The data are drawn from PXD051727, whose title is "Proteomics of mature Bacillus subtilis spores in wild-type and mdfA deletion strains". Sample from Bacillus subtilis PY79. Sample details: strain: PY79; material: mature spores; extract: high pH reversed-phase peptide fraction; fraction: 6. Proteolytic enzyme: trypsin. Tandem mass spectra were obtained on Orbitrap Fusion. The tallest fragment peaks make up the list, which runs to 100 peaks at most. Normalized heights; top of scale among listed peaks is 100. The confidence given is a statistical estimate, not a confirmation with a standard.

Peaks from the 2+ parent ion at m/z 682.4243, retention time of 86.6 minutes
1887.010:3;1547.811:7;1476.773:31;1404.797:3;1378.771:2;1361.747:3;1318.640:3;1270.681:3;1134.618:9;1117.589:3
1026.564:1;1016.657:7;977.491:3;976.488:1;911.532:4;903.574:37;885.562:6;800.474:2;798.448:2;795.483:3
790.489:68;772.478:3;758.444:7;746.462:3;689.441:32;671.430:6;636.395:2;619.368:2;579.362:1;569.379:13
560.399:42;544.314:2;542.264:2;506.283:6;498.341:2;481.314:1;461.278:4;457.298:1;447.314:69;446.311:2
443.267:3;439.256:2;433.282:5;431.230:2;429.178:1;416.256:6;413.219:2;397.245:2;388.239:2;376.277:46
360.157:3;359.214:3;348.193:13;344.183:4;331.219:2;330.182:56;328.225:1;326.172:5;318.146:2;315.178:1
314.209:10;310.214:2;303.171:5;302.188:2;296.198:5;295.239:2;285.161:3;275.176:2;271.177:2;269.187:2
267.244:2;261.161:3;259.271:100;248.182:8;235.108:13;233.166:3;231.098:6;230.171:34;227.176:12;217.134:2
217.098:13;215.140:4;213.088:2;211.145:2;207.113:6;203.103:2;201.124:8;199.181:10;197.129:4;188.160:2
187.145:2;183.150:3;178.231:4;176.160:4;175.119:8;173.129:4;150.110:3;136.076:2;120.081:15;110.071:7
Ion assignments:
ion	m/z
y1	376.277
y2	447.314
y3	560.399
y4	689.441
y5	790.489
y6	903.574
y7	1016.657
b2	235.108
b3	348.193
b4	461.278
y4-H2O	671.430
y5-H2O	772.478
y6-H2O	885.562
b2-H2O	217.098
b3-H2O	330.182
b4-H2O	443.267
a2	207.113
a4	433.282
int. SL-CO	173.129
int. LT-CO	187.145
int. LT-H2O	197.129
int. LL-CO	199.181
int. SL	201.124
int. TE-CO	203.103
int. TE-H2O	213.088
int. LT	215.140
int. LL	227.176
int. TE	231.098
int. SLL-H2O	296.198
int. LLT-H2O	310.214
int. SLL	314.209
int. LTE-H2O	326.172
int. LLT	328.225
int. LTE	344.183
imm. F	120.081
intact tag	230.171
Candidate: FSLLLTEIAK[TMT6plex]
Chance of being right: 0.99
Precursor mass error: +1.1 ppm
Share of listed intensity explained: 63%
Bonds covered: 8 of 9
Protein's organism: Bacillus subtilis
Observed mass: 1362.834 Da
Order not fixed by the main ion series: F1-S2